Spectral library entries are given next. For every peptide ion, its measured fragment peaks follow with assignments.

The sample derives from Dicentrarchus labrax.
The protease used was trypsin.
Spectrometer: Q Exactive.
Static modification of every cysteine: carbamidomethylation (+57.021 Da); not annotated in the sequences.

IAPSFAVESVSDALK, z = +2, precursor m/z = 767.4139
```text
(110.072 0.21)
(120.081 0.51) = F immonium
(129.102 0.38) = y(1)-H2O
(130.069 0.10)
(130.086 0.16) = y(1)-NH3
(136.076 0.20)
(147.113 0.41) = y(1)
(157.097 0.48)
(157.134 0.31) = a(2)
(167.082 0.31)
(173.129 0.15)
(175.119 0.13)
(181.097 0.16)
(183.113 0.40)
(185.092 0.55)
(185.129 0.25) = b(2)
(185.165 0.11)
(199.108 0.10)
(201.087 0.11)
(201.124 0.35)
(209.092 0.22)
(211.108 0.11)
(215.139 0.10)
(219.113 0.11)
(227.103 0.14)
(228.134 0.12)
(229.118 0.22)
(244.093 0.12)
(260.197 0.14) = y(2)
(261.156 0.22)
(288.203 0.33)
(310.139 0.12)
(314.150 0.45) = int PSF-H2O
(331.234 0.13) = y(3)
(332.161 0.46) = int PSF
(338.134 0.77)
(360.224 0.20)
(375.203 0.21)
(385.187 0.14)
(403.198 0.70) = int APSF
(409.208 0.52)
(437.202 0.31)
(474.270 0.10)
(502.266 0.19) = int PSFAV
(533.293 0.27) = y(5)
(569.275 0.13)
(574.357 0.11)
(587.286 0.14)
(631.305 0.12) = int PSFAVE
(632.359 0.11) = y(6)
(675.354 0.26) = y(13)(2+)
(700.396 0.13)
(719.393 0.62) = y(7)
(830.422 0.14) = y(8)-H2O
(848.435 1.00) = y(8)
(877.476 0.13)
(912.476 0.25)
(947.505 0.87) = y(9)
(964.514 0.38)
(1018.543 0.63) = y(10)
(1077.590 0.21)
(1165.610 0.43) = y(11)
(1252.644 0.34) = y(12)
(1349.691 0.13) = y(13)
```
Assignment confidence: 99%

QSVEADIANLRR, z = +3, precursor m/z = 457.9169
```text
(101.072 0.15) = a(1)
(102.056 0.17) = E immonium
(110.072 0.09)
(112.087 0.11) = R-NH3 immonium
(120.081 0.08)
(126.055 0.10)
(129.066 0.05)
(129.103 0.13)
(130.087 0.04)
(136.076 0.08)
(147.113 0.06)
(153.066 0.05)
(159.092 0.09)
(159.113 0.16) = int SV-CO
(170.093 0.19)
(171.077 0.12)
(173.092 0.05)
(175.119 0.46) = y(1)
(180.077 0.06)
(181.061 0.04)
(183.077 0.05)
(187.108 0.06) = int SV
(188.103 0.07) = a(2)
(198.088 0.26) = b(2)-H2O
(199.072 0.09) = b(2)-NH3
(201.124 0.17) = int VE-CO
(216.098 0.07) = b(2)
(229.119 0.15) = int VE
(252.135 0.12)
(270.146 0.07)
(280.129 0.07)
(297.155 0.07) = b(3)-H2O
(298.103 0.06) = int EAD-H2O
(314.194 0.04) = y(2)-NH3
(315.196 0.09) = y(5)(2+)
(316.114 0.05) = int EAD
(371.738 1.00) = y(6)(2+)
(396.167 0.05)
(414.177 0.05)
(426.199 0.09) = b(4)-H2O
(427.278 0.04) = y(3)-NH3
(429.251 0.18) = y(7)(2+)
(445.909 0.04)
(451.914 0.27) = parent-H2O(3+)
(464.771 0.53) = y(8)(2+)
(486.305 0.08)
(497.237 0.06) = b(5)-H2O
(498.259 0.04)
(509.252 0.04)
(520.287 0.26) = y(9)-H2O(2+)
(529.292 0.60) = y(9)(2+)
(541.321 0.19) = y(4)-NH3
(558.347 0.06) = y(4)
(569.353 0.04)
(578.826 0.26) = y(10)(2+)
(587.365 0.05)
(612.263 0.25) = b(6)-H2O
(612.358 0.31) = y(5)-NH3
(614.355 0.04)
(622.342 0.15) = y(11)(2+)
(629.382 0.09) = y(5)
(725.442 0.05) = y(6)-NH3
(729.424 0.07)
(840.467 0.05) = y(7)-NH3
```
Assignment confidence: 99%

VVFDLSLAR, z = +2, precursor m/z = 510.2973
```text
(72.081 1.00) = V immonium
(73.161 0.02)
(79.661 0.02)
(81.582 0.02)
(84.045 0.06)
(84.081 0.03)
(86.097 0.54) = L/I immonium
(87.388 0.02)
(88.040 0.03) = D immonium
(97.243 0.02)
(102.055 0.03)
(103.724 0.02)
(104.053 0.25)
(106.165 0.02)
(110.071 0.03)
(110.682 0.02)
(120.081 0.31) = F immonium
(129.102 0.03)
(130.065 0.03)
(130.087 0.03)
(136.076 0.08)
(147.113 0.05)
(154.212 0.02)
(159.092 0.05)
(166.086 0.04)
(171.149 0.95) = a(2)
(175.119 0.11) = y(1)
(185.165 0.10)
(199.144 0.23) = b(2)
(201.123 0.06) = int LS
(213.160 0.15)
(219.149 0.04)
(229.129 0.04) = y(2)-NH3
(235.107 0.06) = int FD-CO
(246.156 0.03) = y(2)
(263.102 0.08) = int FD
(297.127 0.12)
(301.191 0.03)
(338.115 0.02)
(359.240 0.04) = y(3)
(390.211 0.03)
(392.720 0.02)
(407.816 0.02)
(442.734 0.03)
(445.208 0.03)
(446.272 0.20) = y(4)
(472.432 0.02)
(515.330 0.03)
(540.844 0.02)
(546.289 0.02)
(549.314 0.04)
(559.356 0.36) = y(5)
(643.986 0.02)
(674.383 0.19) = y(6)
(821.452 0.34) = y(7)
```
Assignment confidence: 99%